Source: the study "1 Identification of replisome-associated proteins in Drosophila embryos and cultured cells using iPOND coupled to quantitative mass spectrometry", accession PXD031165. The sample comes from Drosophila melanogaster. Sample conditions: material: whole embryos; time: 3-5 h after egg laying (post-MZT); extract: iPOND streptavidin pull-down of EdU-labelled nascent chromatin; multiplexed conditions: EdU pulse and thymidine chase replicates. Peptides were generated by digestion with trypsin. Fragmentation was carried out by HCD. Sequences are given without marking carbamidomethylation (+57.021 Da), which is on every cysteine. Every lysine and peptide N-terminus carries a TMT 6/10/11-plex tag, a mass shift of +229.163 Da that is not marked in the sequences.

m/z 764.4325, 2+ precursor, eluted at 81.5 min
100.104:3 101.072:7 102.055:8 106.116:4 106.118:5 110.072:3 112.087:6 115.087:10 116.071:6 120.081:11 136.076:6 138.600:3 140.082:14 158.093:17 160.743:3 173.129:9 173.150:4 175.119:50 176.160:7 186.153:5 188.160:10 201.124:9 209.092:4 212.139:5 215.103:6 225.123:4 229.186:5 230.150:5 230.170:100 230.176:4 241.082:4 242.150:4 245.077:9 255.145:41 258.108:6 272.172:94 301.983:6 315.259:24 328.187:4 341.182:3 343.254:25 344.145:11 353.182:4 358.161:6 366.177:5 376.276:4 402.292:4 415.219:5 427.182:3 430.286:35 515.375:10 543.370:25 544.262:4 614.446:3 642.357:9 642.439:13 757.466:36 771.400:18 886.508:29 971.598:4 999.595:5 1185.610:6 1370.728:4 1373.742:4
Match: LSLVDELQEPR
Estimated confidence: 99%
Mods: only the fixed ones
Calculated mass: 1526.8507 Da
Backbone bonds with an ion: 9 of 10
Taxon: Drosophila melanogaster
Measured neutral mass: 1526.850 Da
Specificity: one end was not made by the enzyme
Stretches of unproven order: Q8-E9
Fragment ions: 230.170: tag ion; 272.172: y2; 175.119: y1; 255.145: y2-NH3; 757.466: b5; 430.286: b2; 886.508: b6; 343.254: b1; 543.370: b3; 315.259: a1; 771.400: y6; 158.093: y1-NH3; 642.439: b4; 344.145: VDE internal; 515.375: a3; 642.357: y5; 245.077: DE internal; 201.124: SL internal; 173.129: SL-CO internal; 102.055: immonium E; 101.072: immonium Q; 112.087: immonium R-NH3; 358.161: DEL internal; 1185.610: y10; 215.103: VD internal; 258.108: QE internal; 999.595: b7; 415.219: SLVD internal; 402.292: a2; 242.150: LQ internal; 328.187: LVD internal; 971.598: a7; 614.446: a4